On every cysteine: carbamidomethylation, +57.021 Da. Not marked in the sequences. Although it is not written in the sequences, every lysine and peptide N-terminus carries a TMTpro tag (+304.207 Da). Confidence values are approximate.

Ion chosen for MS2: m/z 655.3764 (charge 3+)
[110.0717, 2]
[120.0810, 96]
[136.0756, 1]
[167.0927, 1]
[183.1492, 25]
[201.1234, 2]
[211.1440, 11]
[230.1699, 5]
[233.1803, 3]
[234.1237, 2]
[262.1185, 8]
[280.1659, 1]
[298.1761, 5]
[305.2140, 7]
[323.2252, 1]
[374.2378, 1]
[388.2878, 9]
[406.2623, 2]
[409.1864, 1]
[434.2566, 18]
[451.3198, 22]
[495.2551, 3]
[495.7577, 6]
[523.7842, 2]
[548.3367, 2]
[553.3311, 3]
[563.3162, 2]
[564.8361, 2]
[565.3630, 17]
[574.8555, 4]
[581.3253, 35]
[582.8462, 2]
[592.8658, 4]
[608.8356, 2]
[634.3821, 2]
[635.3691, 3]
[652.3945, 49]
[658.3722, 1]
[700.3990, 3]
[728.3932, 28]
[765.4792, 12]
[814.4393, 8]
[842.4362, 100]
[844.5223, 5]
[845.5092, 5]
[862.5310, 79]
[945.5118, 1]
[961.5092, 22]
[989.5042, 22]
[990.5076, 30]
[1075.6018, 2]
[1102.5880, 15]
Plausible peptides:
1. EFFNFLPLSNK 99%
Modifications: only the fixed ones; Molecular formula: C82[13C]14H144N16[15N]4O23; Theoretical neutral mass: 1963.1064 Da; Mass error: +0.5 ppm; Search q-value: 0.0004; Protein: Propionyl-CoA carboxylase beta chain, mitochondrial (PCCB, A0A9F2QA25); Position in protein: 273-283; Taxon: Python bivittatus
Peak assignments:
[110.0717, 2] (?)
[120.0810, 96] (immonium F)
[136.0756, 1] (?)
[167.0927, 1] (?)
[183.1492, 25] (int. LP-CO)
[201.1234, 2] (int. LS)
[211.1440, 11] (int. LP)
[230.1699, 5] (?)
[233.1803, 3] (?)
[234.1237, 2] (int. FN-CO)
[262.1185, 8] (int. FN)
[280.1659, 1] (int. PLS-H2O)
[298.1761, 5] (int. PLS)
[305.2140, 7] (intact tag)
[323.2252, 1] (?)
[374.2378, 1] (y4-H2O++)
[388.2878, 9] (?)
[406.2623, 2] (a1+)
[409.1864, 1] (int. FFN)
[434.2566, 18] (b1+)
[451.3198, 22] (y1+)
[495.2551, 3] (?)
[495.7577, 6] (?)
[523.7842, 2] (?)
[548.3367, 2] (y2-NH3+)
[553.3311, 3] (a2+)
[563.3162, 2] (b2-H2O+)
[564.8361, 2] (?)
[565.3630, 17] (y2+)
[574.8555, 4] (?)
[581.3253, 35] (b2+)
[582.8462, 2] (?)
[592.8658, 4] (?)
[608.8356, 2] (?)
[634.3821, 2] (y3-H2O+)
[635.3691, 3] (y3-NH3+)
[652.3945, 49] (y3+)
[658.3722, 1] (?)
[700.3990, 3] (a3+)
[728.3932, 28] (b3+)
[765.4792, 12] (y4+)
[814.4393, 8] (a4+)
[842.4362, 100] (b4+)
[844.5223, 5] (y5-H2O+)
[845.5092, 5] (y5-NH3+)
[862.5310, 79] (y5+)
[945.5118, 1] (?)
[961.5092, 22] (a5+)
[989.5042, 22] (b5+)
[990.5076, 30] (?)
[1075.6018, 2] (?)
[1102.5880, 15] (b6+)

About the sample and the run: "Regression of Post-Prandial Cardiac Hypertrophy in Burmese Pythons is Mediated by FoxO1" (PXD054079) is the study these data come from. Sampled organism(s): Python bivittatus. Experimental condition: material: heart ventricle tissue; mixed: pooled feeding timepoints (TMT multiplex). The peptides come from proteins digested with trypsin. What were the spectra measured on? Q Exactive HF-X. Charge deconvolution was applied to those fragments whose charge was readable.